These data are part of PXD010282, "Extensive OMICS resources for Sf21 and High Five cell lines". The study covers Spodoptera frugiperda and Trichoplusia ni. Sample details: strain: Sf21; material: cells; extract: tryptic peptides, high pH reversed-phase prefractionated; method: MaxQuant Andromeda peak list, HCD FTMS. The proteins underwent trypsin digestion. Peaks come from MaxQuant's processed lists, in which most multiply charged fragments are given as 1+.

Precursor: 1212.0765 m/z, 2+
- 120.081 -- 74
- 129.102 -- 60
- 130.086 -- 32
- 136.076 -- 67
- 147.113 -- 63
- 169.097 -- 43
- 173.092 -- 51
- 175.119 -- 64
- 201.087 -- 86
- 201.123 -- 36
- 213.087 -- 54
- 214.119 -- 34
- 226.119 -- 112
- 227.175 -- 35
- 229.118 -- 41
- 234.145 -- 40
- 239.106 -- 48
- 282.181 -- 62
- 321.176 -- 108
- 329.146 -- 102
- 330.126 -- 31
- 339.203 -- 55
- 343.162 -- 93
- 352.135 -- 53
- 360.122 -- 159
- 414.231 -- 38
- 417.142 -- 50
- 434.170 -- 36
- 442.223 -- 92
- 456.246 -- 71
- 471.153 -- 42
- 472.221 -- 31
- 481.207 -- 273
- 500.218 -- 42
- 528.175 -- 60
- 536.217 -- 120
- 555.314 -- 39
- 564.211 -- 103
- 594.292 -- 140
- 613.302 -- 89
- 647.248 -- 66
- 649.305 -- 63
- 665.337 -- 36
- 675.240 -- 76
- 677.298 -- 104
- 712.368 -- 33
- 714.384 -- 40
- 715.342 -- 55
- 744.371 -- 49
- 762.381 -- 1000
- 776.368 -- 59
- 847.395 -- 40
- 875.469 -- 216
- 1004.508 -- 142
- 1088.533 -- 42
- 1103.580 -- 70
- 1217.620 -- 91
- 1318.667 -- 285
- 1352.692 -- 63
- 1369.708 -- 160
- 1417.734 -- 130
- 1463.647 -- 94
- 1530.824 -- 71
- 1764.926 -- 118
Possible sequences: {"AEEPDM[+15.9949]GFLVTNVELPALC[+57.0215]SSK": "99%"}
Modified residues: oxidation on M6 and carbamidomethylation on C19
Formula: C104H167N25O37S2
Mass error: -0.5 ppm
Intensity explained: 66%
Bonds covered: 15 of 21
Precursor neutral mass: 2422.138 Da
Order taken from the database: A1-E2, P4-F8, P16-A17
Peak annotations:
147.113: y1+
234.145: y2+
321.176: y3+
481.207: y4+
594.292: y5+
762.381: y7+
875.469: y8+
1004.508: y9+
1103.580: y10+
1217.620: y11+
1318.667: y12+
1417.734: y13+
1530.824: y14+
201.087: b2+
330.126: b3+
129.102: y1-H2O+
130.086: y1-NH3+
744.371: y7-H2O+
173.092: a2+
169.097: int PA
201.123: int VT
213.087: int PD
214.119: int NV
229.118: int VE
282.181: int LPA
343.162: int NVE
352.135: int M[+15.9949]GF
360.122: int PDM[+15.9949]
417.142: int PDM[+15.9949]G
456.246: int NVEL
564.211: int PDM[+15.9949]GF
677.298: int PDM[+15.9949]GFL
120.081: imm F